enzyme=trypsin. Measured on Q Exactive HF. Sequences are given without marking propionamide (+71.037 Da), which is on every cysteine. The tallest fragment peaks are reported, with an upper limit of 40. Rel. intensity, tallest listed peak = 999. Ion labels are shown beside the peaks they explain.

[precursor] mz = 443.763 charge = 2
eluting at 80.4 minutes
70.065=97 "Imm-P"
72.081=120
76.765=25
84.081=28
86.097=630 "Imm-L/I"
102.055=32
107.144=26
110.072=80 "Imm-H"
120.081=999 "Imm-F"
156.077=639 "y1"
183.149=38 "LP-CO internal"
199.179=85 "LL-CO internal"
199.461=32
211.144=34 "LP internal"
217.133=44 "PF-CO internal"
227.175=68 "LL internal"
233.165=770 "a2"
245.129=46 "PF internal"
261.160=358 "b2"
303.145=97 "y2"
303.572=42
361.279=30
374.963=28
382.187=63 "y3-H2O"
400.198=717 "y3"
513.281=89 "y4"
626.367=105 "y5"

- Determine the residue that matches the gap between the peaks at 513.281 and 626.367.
  Peak-to-peak difference 113.086; matches leucine or isoleucine (L/I), residue mass 113.084.

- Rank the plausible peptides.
  FLLLPFH
Assignment confidence: high, 99%
Not ruled out: none found